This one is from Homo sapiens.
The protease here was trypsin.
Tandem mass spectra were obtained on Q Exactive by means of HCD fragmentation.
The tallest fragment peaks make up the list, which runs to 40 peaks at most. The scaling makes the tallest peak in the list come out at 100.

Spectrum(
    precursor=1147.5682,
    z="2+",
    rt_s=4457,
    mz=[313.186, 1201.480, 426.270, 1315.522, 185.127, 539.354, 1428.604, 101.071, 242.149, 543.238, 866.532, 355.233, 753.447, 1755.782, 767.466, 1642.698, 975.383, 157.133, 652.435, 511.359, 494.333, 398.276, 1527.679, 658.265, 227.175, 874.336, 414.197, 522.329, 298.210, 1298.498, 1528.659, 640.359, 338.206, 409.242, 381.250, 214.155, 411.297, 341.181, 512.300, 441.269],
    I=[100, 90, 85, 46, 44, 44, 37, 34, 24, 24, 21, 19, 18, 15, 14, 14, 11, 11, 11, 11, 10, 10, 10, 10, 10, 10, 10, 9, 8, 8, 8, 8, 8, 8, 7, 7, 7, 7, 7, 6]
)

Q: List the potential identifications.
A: ALQLILDVLNPETSEDENDR(+10) [99%]

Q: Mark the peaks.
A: immonium Q (101.071) | a2 (157.133) | b2 (185.127) | int. LQ-CO (214.155) | int. LI (227.175) | int. LQ (242.149) | b3 (313.186) | int. LQL (355.233) | a4 (398.276) | b4-NH3 (409.242) | y3 (414.197) | b4 (426.270) | int. ILDV (441.269) | a5 (511.359) | b5-NH3 (522.329) | b5 (539.354) | y4 (543.238) | b6 (652.435) | y5 (658.265) | b7 (767.466) | b8 (866.532) | y7 (874.336) | y8 (975.383) | y10 (1201.480) | y11-NH3 (1298.498) | y11 (1315.522) | y12 (1428.604) | y13 (1527.679) | y14 (1642.698) | y15 (1755.782)